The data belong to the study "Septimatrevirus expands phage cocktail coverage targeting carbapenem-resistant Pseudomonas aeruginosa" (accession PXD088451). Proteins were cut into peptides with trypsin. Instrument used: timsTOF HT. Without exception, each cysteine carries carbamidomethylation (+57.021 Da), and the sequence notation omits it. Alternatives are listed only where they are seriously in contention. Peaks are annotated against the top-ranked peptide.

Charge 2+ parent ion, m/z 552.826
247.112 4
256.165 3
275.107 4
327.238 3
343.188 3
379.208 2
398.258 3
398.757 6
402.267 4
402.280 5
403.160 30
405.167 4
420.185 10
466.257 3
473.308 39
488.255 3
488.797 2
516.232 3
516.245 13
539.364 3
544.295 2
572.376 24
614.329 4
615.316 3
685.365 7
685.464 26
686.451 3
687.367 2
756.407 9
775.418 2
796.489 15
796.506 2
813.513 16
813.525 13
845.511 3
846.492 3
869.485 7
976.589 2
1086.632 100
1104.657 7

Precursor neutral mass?
Result 1103.637 Da; calc: (m/z − 1.00728) × 2.

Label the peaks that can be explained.
402.267 -> y(4), 473.308 -> y(5) +A, 572.376 -> y(6) +V, 685.464 -> y(7) +L, 813.525 -> y(8) +Q, 976.589 -> y(9) +Y, 488.797 -> y(9)++, 420.185 -> b(3) +QYQ, 796.489 -> y(8)-NH3, 398.757 -> y(8)-NH3++, 275.107 -> b(2)-NH3, 403.160 -> b(3)-NH3, 516.245 -> b(4)-NH3, 614.329 -> b(5)-H2O, 615.316 -> b(5)-NH3, 685.365 -> b(6)-H2O, 756.407 -> b(7)-H2O, 869.485 -> b(8)-H2O, 256.165 -> internal AAI

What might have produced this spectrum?
QYQLVAAIAK, 99%